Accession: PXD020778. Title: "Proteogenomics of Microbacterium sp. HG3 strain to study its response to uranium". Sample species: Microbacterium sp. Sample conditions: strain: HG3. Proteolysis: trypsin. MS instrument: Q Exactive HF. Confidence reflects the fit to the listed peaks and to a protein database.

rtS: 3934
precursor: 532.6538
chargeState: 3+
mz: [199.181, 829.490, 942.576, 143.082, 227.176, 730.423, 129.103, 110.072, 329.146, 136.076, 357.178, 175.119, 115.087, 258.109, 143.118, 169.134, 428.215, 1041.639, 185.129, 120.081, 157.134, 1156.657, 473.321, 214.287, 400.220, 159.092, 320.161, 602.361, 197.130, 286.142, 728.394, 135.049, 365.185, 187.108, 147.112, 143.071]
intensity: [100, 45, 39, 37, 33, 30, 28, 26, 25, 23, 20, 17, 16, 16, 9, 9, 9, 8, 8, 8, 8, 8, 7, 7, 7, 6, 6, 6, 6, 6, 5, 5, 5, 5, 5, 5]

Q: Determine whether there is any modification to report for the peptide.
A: None.

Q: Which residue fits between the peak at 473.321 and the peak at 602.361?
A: Observed 129.040, residue mass 129.043, matched to glutamate (E).

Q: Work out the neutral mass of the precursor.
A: Multiplying (m/z − 1.00728) by 3 gives a neutral mass of 1594.940 Da.

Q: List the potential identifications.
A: LLAAADVIVQEGLRK
Confidence: near certain, 99%

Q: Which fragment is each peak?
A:
199.181	a2
829.490	y7
942.576	y8
143.082	int AA
227.176	b2
730.423	y6
129.103	y1-H2O
329.146	int AAAD
357.178	int VQE
115.087	int AA-CO
258.109	int QE
428.215	int QEGL
1041.639	y9
185.129	int LA
157.134	int LA-CO
1156.657	y10
473.321	y4
602.361	y5
286.142	int ADV
147.112	y1